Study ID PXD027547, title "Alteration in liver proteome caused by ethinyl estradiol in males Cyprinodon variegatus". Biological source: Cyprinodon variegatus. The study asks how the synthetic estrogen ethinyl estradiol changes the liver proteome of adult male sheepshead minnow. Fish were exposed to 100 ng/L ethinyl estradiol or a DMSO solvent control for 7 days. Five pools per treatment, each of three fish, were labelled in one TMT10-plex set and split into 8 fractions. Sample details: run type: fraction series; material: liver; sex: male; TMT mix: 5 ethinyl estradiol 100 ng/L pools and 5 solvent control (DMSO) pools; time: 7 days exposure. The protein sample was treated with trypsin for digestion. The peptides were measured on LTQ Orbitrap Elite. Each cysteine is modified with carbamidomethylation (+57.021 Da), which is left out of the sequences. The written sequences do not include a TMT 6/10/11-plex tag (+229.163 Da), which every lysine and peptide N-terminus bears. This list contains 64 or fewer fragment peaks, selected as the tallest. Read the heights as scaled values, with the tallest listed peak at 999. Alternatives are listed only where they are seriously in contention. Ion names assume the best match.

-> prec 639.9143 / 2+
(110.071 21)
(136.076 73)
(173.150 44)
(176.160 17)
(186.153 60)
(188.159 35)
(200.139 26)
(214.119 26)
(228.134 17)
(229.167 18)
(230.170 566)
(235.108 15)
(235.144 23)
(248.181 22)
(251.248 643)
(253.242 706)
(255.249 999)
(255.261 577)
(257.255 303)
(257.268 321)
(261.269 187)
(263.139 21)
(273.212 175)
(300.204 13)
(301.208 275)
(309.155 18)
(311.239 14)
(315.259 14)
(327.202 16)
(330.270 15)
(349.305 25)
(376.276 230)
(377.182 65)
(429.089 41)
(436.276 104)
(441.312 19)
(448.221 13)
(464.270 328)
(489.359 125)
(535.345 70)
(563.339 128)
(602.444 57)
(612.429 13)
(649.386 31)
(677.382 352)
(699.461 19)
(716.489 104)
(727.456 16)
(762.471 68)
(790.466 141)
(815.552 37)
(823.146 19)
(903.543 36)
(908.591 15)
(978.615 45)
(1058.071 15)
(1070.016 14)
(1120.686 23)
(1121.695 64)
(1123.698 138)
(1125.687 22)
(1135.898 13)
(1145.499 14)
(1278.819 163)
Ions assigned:
376.28	y1+ +K
489.36	y2+ +I
602.44	y3+ +L
716.49	y4+ +N
815.55	y5+ +V
978.62	y6+ +Y
301.21	b1+ +A
464.27	b2+ +Y
563.34	b3+ +V
677.38	b4+ +N
790.47	b5+ +L
903.54	b6+ +I
699.46	y4-NH3+
273.21	a1+
436.28	a2+
535.35	a3+
649.39	a4+
762.47	a5+
1278.82	precursor+
327.20	int VNL
377.18	int YVN
136.08	Imm-Y
230.17	cleaved tag
Proposed sequence: AYVNLIK (0.99)
PTMs: only the fixed ones; Monoisotopic mass: 1277.8113 Da; Matched intensity: 41%; Measured neutral mass: 1277.814 Da; Residues the ladder does not order: none